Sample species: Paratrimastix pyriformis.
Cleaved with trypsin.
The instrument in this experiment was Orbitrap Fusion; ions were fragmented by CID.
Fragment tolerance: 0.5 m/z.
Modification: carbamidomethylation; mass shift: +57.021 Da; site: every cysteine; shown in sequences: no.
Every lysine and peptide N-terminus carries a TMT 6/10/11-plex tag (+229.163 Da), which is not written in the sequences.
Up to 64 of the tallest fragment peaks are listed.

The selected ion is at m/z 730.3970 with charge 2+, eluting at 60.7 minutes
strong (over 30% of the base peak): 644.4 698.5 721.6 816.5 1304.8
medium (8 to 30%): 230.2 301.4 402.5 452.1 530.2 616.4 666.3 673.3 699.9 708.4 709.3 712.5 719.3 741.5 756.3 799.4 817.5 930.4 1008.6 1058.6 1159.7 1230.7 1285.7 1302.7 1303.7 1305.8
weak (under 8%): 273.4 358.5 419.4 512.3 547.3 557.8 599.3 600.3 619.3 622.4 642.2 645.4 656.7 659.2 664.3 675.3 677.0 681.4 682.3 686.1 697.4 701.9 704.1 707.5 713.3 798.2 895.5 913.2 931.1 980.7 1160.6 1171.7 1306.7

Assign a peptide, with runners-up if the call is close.
ATQNPPGLYGGR
P(correct): 99%

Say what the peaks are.
b4 (644.4); y8 (816.5); prec-H2O²⁺ (721.6); b3 or y10²⁺ (530.2); y9 (930.4); y11 (1159.7); a4 (616.4); b8 (1008.6); b1 (301.4); y8-NH3 (799.4); y10 (1058.6); b5 (741.5); b11 (1285.7); b2 (402.5); y8+i (817.5); y4 (452.1); y7 (719.3); a8 (980.7); b9 (1171.7); b3-H2O (512.3); a1 (273.4); b7 (895.5); y6 (622.4); y5-H2O (547.3); b4+i (645.4); y11+i (1160.6)

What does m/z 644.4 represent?
The peak at m/z 644.4 comes from b4, that is, the first 4 residues (ATQN), charge 1+.

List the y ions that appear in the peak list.
y4, y6, y7, y8, y9, y10 and y11.